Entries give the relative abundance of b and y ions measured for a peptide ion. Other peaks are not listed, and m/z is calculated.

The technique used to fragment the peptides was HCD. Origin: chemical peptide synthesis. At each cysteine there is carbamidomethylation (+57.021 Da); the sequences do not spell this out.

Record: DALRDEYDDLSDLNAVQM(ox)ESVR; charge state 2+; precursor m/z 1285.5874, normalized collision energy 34
175.119 604 y1+
361.219 342 y3+
490.262 189 y4+
571.283 299 b5+
700.326 374 b6+
863.389 196 b7+
978.416 694 b8+
1093.443 999 b9+
1293.559 301 b11+
1408.586 624 b12+

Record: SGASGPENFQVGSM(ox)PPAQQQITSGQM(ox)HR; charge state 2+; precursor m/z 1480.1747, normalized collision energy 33
175.119 649 y1+
312.178 433 y2+
644.293 269 y5+
700.290 333 b8+
731.325 594 y6+
797.891 305 y14++
832.373 619 y7+
847.358 483 b9+
945.457 555 y8+
1073.516 340 y9+
1074.485 444 b11+
1201.574 246 y10+
1594.775 999 y14+

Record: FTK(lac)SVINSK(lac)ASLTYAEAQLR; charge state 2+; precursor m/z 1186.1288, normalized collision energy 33
175.119 663 y1+
288.203 233 y2+
449.239 211 b3+
487.299 286 y4+
687.378 327 y6+
951.489 422 y8+
1151.605 563 y10+
1222.643 999 y11+
1422.759 291 y12+
1509.791 439 y13+
1623.834 754 y14+
1736.918 529 y15+
1835.986 169 y16+

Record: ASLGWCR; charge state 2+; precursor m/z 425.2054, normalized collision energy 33
159.076 42 b2+
175.119 999 y1+
335.150 40 y2+
521.229 36 y3+
578.250 153 y4+
691.334 22 y5+

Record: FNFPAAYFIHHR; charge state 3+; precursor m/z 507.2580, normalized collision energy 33
175.119 474 y1+
225.122 63 y3++
262.119 999 b2+
312.178 389 y2+
355.198 94 y5++
409.187 91 b3+
436.730 139 y6++
449.237 641 y3+
472.248 263 y7++
507.767 320 y8++
556.293 788 y9++
562.321 477 y4+
629.828 160 y10++
709.389 783 y5+
872.453 663 y6+
943.490 757 y7+
1014.527 720 y8+
1111.580 270 y9+